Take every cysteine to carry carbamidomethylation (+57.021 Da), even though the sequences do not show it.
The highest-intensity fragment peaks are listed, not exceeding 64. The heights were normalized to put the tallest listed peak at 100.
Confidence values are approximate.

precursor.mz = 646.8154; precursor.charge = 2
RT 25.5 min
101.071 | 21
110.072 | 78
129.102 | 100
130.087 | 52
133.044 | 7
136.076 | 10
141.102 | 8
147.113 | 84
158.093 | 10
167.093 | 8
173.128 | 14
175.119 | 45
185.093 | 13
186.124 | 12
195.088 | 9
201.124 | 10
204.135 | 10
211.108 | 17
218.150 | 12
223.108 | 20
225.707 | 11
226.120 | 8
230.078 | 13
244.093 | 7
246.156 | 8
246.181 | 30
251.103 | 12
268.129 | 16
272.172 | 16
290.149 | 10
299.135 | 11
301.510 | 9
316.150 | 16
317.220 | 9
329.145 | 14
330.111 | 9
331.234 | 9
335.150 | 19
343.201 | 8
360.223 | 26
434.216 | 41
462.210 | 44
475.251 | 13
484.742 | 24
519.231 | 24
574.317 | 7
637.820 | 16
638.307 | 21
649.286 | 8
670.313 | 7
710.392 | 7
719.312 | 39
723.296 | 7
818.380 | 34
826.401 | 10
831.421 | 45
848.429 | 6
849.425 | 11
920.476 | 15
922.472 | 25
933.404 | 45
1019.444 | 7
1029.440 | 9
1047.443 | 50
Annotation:
- 147.113: y(1)
- 246.181: y(2)
- 360.223: y(3)
- 475.251: y(4)
- 574.317: y(5)
- 831.421: y(8)
- 484.742: y(9)++
- 211.108: b(2)
- 268.129: b(3)
- 462.210: b(5)
- 519.231: b(6)
- 719.312: b(8)
- 818.380: b(9)
- 933.404: b(10)
- 1047.443: b(11)
- 129.102: y(1)-H2O
- 130.087: y(1)-NH3
- 343.201: y(3)-NH3
- 251.103: b(3)-NH3
- 1029.440: b(11)-H2O
- 434.216: a(5)
- 638.307: precursor-NH3++
- 167.093: internal-GH-CO
- 195.088: internal-GH
- 230.078: internal-DN
- 329.145: internal-VDN
- 110.072: imm(H)
Peptide: IN(-17.03)GGHGEAVDNVK
Estimated confidence: more likely than not
Measured neutral mass: 1291.616 Da

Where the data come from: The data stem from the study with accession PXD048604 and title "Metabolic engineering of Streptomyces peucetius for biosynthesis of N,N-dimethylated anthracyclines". Source organism: Streptomyces peucetius subsp. caesius. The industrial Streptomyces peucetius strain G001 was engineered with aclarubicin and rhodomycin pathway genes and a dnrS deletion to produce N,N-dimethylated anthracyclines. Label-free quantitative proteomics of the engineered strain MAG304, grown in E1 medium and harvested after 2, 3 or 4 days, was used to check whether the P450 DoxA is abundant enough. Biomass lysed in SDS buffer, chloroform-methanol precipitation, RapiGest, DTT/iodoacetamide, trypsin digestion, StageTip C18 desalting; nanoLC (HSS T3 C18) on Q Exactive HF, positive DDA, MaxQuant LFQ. The enzyme used for digestion was trypsin. Acquisition: HCD on Q Exactive HF.